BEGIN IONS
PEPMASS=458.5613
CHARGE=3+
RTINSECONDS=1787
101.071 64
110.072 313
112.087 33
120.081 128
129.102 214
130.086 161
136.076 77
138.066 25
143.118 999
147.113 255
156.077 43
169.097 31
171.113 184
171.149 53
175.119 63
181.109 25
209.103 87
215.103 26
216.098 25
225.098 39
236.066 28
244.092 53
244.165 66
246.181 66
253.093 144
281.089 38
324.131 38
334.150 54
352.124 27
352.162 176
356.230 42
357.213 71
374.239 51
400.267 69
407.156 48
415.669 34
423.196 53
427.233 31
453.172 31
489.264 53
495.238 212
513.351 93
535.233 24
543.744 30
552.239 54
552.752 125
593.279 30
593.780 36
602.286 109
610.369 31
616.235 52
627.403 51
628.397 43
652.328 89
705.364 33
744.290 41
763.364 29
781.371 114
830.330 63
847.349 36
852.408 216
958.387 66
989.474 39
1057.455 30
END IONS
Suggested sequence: AVVDHAEYDQVK (prob. 0.99)
Error: -0.2 ppm
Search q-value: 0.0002
Observed mass: 1372.662 Da
Order not shown by the fragments: A1-V2
Assigned peaks:
101.071,Imm-Q
110.072,Imm-H
129.102,y1-H2O
130.086,y1-NH3
136.076,Imm-Y
143.118,a2
147.113,y1
171.113,b2
181.109,HA-CO internal
209.103,HA internal
215.103,VD internal
216.098,DQ-CO internal
225.098,DH-CO internal
244.092,DQ internal
246.181,y2
253.093,DH internal
324.131,DHA internal
352.162,VDH internal
356.230,y3-H2O
357.213,y3-NH3
374.239,y3
407.156,YDQ internal
423.196,VDHA internal
453.172,DHAE internal
489.264,y4
495.238,y8++
543.744,y9-H2O++
552.752,y9++
593.279,y10-H2O++
593.780,y10-H2O++ 13C
602.286,y10++
652.328,y5
763.364,y6-H2O
781.371,y6
852.408,y7
989.474,y8

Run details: The biological source of the sample is Drosophila melanogaster. Proteolysis was carried out with trypsin. Fragmentation was carried out by HCD, with Q Exactive as the instrument.